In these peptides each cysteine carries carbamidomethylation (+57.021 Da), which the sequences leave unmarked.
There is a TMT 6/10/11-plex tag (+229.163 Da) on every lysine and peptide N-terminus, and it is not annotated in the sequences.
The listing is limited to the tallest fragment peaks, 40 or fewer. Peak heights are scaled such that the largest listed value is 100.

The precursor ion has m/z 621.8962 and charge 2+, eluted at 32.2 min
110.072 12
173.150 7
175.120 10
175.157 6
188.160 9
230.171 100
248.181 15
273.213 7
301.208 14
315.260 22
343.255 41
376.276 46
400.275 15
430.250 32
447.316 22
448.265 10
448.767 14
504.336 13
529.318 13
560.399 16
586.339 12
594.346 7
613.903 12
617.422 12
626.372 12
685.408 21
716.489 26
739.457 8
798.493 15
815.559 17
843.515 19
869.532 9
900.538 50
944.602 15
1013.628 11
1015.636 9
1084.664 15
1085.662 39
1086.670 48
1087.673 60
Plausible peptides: {"IGPEIQK": "98%"}
Mods: only the fixed ones | Calculated mass: 1241.7749 Da | Precursor mass error: +2.4 ppm | Cleavages seen: 5 of 6 | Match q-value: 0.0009 | Source protein: WW domain-binding protein 4 (Wbp4, Q5HZF2) | Location: 260-266 | Protein's organism: Rattus norvegicus | Order not shown by the fragments: P3-E4
Fragment matches: 230.171 cleaved tag, 900.538 y6, 376.276 y1, 343.255 b1, 315.260 a1, 843.515 y5, 400.275 b2, 504.336 y2, 626.372 b4, 617.422 y3, 739.457 b5

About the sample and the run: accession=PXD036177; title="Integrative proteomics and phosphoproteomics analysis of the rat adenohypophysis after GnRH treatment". The biological material was derived from Rattus norvegicus. Experimental condition: material: adenohypophysis; multiplexed conditions: negative control and GnRH (gonadorelin) treated. The protease here was trypsin. Fragmentation was carried out by HCD, with Q Exactive HF as the instrument.